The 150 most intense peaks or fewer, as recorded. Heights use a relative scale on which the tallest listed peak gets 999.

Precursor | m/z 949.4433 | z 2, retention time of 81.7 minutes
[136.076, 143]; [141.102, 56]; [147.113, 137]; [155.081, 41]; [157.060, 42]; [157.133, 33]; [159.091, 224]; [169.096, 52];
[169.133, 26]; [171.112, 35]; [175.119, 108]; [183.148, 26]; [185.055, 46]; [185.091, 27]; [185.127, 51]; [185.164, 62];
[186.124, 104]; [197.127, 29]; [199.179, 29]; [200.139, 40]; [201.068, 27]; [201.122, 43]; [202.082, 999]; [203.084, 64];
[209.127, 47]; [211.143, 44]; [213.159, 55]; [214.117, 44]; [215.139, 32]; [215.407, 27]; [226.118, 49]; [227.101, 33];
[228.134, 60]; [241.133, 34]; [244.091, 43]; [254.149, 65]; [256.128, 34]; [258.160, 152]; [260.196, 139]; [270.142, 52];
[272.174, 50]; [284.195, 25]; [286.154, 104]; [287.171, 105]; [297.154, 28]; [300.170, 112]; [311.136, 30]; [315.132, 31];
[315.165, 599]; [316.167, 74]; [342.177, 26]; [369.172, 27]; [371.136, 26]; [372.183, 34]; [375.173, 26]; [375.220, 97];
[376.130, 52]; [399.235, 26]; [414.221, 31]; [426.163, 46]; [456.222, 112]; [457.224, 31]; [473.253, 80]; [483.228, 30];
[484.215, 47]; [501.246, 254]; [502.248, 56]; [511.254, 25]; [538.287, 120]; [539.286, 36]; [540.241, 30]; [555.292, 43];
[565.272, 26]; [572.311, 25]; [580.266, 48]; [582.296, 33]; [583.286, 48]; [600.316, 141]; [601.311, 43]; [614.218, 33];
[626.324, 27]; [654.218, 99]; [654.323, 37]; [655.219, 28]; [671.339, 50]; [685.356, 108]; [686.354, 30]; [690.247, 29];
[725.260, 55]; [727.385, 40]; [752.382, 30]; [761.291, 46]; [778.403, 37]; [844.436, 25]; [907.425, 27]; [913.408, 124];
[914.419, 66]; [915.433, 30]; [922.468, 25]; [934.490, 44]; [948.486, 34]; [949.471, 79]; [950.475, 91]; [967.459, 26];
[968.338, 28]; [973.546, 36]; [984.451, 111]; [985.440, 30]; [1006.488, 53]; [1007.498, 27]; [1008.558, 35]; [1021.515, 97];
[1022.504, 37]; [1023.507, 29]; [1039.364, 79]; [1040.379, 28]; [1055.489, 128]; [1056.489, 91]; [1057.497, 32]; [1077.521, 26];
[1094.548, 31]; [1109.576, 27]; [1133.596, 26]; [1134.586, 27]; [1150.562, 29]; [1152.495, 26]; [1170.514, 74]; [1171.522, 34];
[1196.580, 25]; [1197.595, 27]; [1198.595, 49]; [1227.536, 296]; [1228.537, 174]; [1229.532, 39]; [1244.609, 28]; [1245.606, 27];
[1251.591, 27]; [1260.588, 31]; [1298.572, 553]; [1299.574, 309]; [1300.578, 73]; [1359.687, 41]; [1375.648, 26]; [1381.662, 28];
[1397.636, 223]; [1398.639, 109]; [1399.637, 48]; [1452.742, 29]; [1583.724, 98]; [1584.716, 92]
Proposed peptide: SNIWVAGDAAC[+125.0477]FYDIK (confidence 99%)
Modified residues: N-ethylmaleimide on C11 | Chemical formula: C87H124N20O26S | Error: +0.2 ppm | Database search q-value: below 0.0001 | Protein: Apoptosis-inducing factor 1, mitochondrial (Aifm1, Q9JM53) | Position in protein: 430-445 | Neutral mass: 1896.872 Da | Order not fixed by the main ion series: S1-N2
Identified fragments: 202.082 b2, 315.165 b3, 1298.572 y11, 1299.574 y11 M+1, 1227.536 y10, 501.246 b4, 159.091 imm W, 1397.636 y12, 1228.537 y10 M+1, 258.160 int. WV-CO, 136.076 imm Y, 600.316 b5, 260.196 y2, 147.113 y1, 1055.489 y8, 913.408 y6, 538.287 y4, 300.170 int. IW, 984.451 y7, 1398.639 y12 M+1, 685.356 y5, 287.171 a3, 286.154 int. WV, 1583.724 y13, 375.220 y3, 1584.716 y13 M+1, 1056.489 y8 M+1, 473.253 a4, 1170.514 y9, 316.167 b3 M+1, 1300.578 y11 M+2, 914.419 y6 M+1, 203.084 b2 M+1, 228.134 int. NI, 502.248 b4 M+1, 376.130 int. C[+125.0477]F, 272.174 int. IW-CO, 583.286 b5-NH3, 1399.637 y12 M+2, 484.215 b4-NH3, 426.163 int. FYD, 185.055 b2-NH3, 244.091 int. AGD, 200.139 int. NI-CO, 1229.532 y10 M+2, 654.323 b6-NH3, 539.286 y4 M+1, 171.112 int. VA, 1171.522 y9 M+1, 582.296 b5-H2O, 1057.497 y8 M+2, 315.132 int. AGDA, 483.228 b4-H2O, 311.136 int. FY, 686.354 y5 M+1, 297.154 b3-H2O, 1152.495 y9-H2O, 967.459 b10-H2O, 371.136 int. AAC[+125.0477]

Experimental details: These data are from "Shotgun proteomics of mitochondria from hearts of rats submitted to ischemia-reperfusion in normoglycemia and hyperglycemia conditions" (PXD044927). The specimen is from Rattus norvegicus. Experimental condition: material: cardiac mitochondria; treatment: ex vivo ischemia-reperfusion; medium: hyperglycemic Krebs-Henseleit buffer. The digest was prepared with trypsin. The peptides were measured on Q Exactive HF.